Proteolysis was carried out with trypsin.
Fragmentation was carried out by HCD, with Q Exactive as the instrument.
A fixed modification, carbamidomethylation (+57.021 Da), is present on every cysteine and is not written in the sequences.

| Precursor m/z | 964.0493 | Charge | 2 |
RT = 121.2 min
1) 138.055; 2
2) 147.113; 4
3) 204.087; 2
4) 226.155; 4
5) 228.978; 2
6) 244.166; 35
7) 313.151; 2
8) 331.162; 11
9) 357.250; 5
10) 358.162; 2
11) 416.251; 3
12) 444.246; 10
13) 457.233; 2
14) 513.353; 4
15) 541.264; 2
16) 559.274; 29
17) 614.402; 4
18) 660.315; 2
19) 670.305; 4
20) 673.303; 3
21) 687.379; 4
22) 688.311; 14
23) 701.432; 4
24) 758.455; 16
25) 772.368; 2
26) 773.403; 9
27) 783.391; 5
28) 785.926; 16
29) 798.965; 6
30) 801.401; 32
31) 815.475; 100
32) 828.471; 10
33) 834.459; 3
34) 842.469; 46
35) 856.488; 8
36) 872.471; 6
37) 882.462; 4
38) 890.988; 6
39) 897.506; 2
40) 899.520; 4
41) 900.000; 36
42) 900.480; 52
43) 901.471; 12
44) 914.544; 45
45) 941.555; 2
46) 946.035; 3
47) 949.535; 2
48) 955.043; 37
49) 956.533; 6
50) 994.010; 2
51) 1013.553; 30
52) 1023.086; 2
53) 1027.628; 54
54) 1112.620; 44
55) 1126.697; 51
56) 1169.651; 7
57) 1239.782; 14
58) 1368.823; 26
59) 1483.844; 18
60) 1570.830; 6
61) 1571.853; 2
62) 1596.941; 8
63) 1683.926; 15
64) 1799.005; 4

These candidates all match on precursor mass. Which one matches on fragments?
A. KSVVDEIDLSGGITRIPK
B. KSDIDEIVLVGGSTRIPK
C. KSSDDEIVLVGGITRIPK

KSDIDEIVLVGGSTRIPK, candidate B. Ion matches (b and y): 13 for A, 31 for B and 13 for C.

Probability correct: 99%
Matched peaks: 147.113 is y1; 244.166 is y2; 357.250 is y3; 513.353 is y4; 614.402 is y5; 701.432 is y6; 758.455 is y7; 815.475 is y8; 914.544 is y9; 1027.628 is y10; 1126.697 is y11; 1239.782 is y12; 1368.823 is y13; 1483.844 is y14; 1596.941 is y15; 798.965 is y15 2+; 856.488 is y16 2+; 1799.005 is y17; 900.000 is y17 2+; 331.162 is b3; 444.246 is b4; 559.274 is b5; 688.311 is b6; 801.401 is b7; 1013.553 is b9; 1112.620 is b10; 1169.651 is b11; 785.926 is b15 2+; 1683.926 is b16; 842.469 is b16 2+; 890.988 is b17 2+; 226.155 is y2-H2O; 313.151 is b3-H2O; 541.264 is b5-H2O; 670.305 is b6-H2O; 783.391 is b7-H2O; 882.462 is b8-H2O; 416.251 is a4; 773.403 is a7; 955.043 is precursor-H2O 2+; 358.162 is int. IDE; 457.233 is int. DEIV